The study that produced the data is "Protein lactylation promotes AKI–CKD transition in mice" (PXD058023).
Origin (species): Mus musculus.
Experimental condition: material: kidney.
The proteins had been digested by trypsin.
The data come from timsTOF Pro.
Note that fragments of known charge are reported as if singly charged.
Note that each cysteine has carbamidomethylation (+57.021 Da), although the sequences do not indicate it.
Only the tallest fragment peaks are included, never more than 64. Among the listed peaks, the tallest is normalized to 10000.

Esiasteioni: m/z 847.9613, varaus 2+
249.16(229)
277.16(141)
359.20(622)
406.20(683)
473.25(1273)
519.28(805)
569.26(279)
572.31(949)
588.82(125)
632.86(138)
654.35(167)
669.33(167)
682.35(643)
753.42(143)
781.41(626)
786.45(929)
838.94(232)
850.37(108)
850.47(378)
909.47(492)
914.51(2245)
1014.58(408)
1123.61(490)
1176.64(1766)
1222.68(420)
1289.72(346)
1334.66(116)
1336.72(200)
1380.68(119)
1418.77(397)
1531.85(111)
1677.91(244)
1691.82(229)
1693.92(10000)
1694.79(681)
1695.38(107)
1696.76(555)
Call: YIEIYVQK(+86.04)VNPSR (confidence 90%)
PTMs: hydroxyisobutyrylation on K8
Error: +2.4 ppm
Bonds covered: 10 of 12
Ions assigned: y3+ = 359.20, y4+ = 473.25, y5+ = 572.31, y6+ = 786.45, y7+ = 914.51, y9+ = 1176.64, y9++ = 588.82, y10+ = 1289.72, y11+ = 1418.77, y12+ = 1531.85, b2+ = 277.16, b3+ = 406.20, b4+ = 519.28, b5+ = 682.35, b6+ = 781.41, b7+ = 909.47, b8+ = 1123.61, b9+ = 1222.68, b10+ = 1336.72, a2+ = 249.16, a5+ = 654.35, a6+ = 753.42